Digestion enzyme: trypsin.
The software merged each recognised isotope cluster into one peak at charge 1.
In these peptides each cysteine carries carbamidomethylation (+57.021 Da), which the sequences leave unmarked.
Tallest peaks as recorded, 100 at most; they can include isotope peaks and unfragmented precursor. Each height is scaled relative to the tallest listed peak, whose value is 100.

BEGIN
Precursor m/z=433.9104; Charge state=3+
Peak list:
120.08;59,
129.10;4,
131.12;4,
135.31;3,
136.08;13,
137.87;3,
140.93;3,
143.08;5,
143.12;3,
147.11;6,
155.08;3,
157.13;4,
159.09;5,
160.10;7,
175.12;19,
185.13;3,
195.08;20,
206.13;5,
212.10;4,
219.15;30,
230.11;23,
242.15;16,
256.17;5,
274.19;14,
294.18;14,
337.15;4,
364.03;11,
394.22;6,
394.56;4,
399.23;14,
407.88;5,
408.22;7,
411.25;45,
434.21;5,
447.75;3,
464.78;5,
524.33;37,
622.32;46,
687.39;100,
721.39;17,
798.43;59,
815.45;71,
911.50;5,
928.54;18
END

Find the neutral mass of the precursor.
Neutral mass: 1298.709 Da; formula: (m/z − 1.00728) × 3.

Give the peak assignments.
175.12 (y1+), 274.19 (y2+), 411.25 (y3+), 206.13 (y3++), 524.33 (y4+), 687.39 (y5+), 815.45 (y6+), 928.54 (y7+), 464.78 (y7++), 230.11 (b2+), 394.22 (y3-NH3+), 798.43 (y6-NH3+), 212.10 (b2-H2O+), 143.08 (internal AA), 157.13 (internal AL-CO), 185.13 (internal AL), 242.15 (internal LQ), 256.17 (internal AAL), 136.08 (imm(Y))

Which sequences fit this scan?
TQAALQYLHVR (99%)

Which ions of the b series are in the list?
b2.

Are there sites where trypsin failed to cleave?
No missed sites.

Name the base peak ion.
The peak at m/z 687.39 belongs to y5+, i.e. the last 5 residues (YLHVR), charge 1+.

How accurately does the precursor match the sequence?
Calculated m/z: 433.9104; error: -0.1 ppm.